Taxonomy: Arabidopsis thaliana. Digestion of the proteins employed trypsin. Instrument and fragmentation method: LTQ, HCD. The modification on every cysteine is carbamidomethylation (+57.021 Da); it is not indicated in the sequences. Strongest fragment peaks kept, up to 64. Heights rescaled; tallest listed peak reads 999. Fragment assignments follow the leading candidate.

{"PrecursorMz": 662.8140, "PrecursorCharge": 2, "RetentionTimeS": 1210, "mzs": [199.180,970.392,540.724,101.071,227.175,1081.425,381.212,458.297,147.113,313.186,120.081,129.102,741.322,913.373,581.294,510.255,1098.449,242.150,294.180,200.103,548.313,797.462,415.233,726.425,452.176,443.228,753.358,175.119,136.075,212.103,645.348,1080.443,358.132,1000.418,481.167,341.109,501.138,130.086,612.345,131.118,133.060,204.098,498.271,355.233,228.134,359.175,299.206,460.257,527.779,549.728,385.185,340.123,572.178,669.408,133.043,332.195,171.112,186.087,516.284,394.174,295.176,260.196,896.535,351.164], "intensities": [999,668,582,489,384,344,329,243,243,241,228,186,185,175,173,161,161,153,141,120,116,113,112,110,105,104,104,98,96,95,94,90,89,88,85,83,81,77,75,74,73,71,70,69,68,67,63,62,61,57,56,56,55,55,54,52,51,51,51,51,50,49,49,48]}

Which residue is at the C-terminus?
Lysine [K].

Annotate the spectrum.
[(147.11, "y1"), (294.18, "y2"), (381.21, "y3"), (510.26, "y4"), (581.29, "y5"), (741.32, "y6"), (913.37, "y8"), (970.39, "y9"), (1098.45, "y10"), (549.73, "y10++"), (227.18, "b2"), (355.23, "b3"), (129.10, "y1-H2O"), (130.09, "y1-NH3"), (1080.44, "y10-H2O"), (1081.43, "y10-NH3"), (540.72, "y10-H2O++"), (199.18, "a2"), (186.09, "int. QG"), (242.15, "int. LQ"), (358.13, "int. QGGD"), (101.07, "immonium Q"), (120.08, "immonium F"), (133.04, "immonium C(cam)")]

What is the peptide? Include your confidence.
LLQGGDCAESFK (0.99)

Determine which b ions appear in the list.
b2 and b3.

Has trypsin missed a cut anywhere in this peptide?
None.